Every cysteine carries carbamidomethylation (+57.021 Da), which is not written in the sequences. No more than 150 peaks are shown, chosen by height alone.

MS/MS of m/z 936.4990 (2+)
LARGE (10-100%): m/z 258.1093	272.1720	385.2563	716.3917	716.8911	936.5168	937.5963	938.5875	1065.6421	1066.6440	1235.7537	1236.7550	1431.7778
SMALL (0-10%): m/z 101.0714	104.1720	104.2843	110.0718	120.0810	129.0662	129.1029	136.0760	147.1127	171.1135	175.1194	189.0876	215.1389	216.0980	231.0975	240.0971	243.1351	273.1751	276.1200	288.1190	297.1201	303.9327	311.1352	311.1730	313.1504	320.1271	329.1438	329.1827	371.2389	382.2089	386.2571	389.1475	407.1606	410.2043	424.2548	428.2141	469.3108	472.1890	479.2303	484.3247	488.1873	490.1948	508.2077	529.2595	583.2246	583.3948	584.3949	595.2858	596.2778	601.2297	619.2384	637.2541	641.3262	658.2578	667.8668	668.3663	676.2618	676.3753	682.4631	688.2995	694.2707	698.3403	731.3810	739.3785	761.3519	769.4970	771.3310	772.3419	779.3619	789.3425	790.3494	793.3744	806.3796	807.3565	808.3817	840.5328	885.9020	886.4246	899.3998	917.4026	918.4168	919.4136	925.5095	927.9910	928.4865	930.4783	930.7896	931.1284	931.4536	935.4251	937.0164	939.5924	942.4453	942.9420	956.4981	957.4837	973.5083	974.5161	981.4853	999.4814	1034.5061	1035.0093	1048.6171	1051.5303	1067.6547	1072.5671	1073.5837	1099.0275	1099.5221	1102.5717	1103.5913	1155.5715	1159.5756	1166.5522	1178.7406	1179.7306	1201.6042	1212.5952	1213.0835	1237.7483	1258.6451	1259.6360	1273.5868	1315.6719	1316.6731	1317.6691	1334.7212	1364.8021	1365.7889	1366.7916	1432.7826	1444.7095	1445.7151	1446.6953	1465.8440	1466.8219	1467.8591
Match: TSSMTEGLQPASVVVLPR (confidence 0.99)
Calculated mass: 1870.9822 Da | Error: +0.6 ppm | Matched intensity: 35% | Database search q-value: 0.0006 | Organism: Mus musculus | Cleavage: one end was not made by the enzyme | Residues the ladder does not order: T1-S2, Q9-P10
Fragment ions: 101.0714 [immonium Q]; 171.1135 [internal GL]; 175.1194 [y1+]; 189.0876 [b2+]; 231.0975 [internal TE]; 258.1093 [b3-H2O+]; 272.1720 [y2+]; 273.1751 [y2+ 13C]; 276.1200 [b3+]; 288.1190 [internal TEG]; 320.1271 [internal SMT]; 385.2563 [y3+]; 386.2571 [y3+ 13C]; 389.1475 [b4-H2O+]; 407.1606 [b4+]; 428.2141 [internal EGLQ]; 484.3247 [y4+]; 490.1948 [b5-H2O+]; 508.2077 [b5+]; 583.3948 [y5+]; 584.3949 [y5+ 13C]; 619.2384 [b6-H2O+]; 637.2541 [b6+]; 676.2618 [b7-H2O+]; 682.4631 [y6+]; 694.2707 [b7+]; 769.4970 [y7+]; 779.3619 [a8+]; 789.3425 [b8-H2O+]; 790.3494 [b8-H2O+ 13C]; 807.3565 [b8+]; 840.5328 [y8+]; 917.4026 [b9-H2O+]; 927.9910 [precursor-NH3++]; 928.4865 [precursor-NH3++ 13C]; 1048.6171 [y10-NH3+]; 1065.6421 [y10+]; 1066.6440 [y10+ 13C]; 1067.6547 [y10+ 13C2]; 1178.7406 [y11+]; 1235.7537 [y12+]; 1236.7550 [y12+ 13C]; 1237.7483 [y12+ 13C2]; 1364.8021 [y13+]; 1465.8440 [y14+]

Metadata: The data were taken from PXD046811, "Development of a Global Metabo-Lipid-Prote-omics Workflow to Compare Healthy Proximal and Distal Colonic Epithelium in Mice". Species: Mus musculus. Conditions of this sample: genotype: wild type; health: healthy. Proteolysis was carried out with trypsin. Instrument used: Q Exactive HF-X. Fragmentation used: HCD.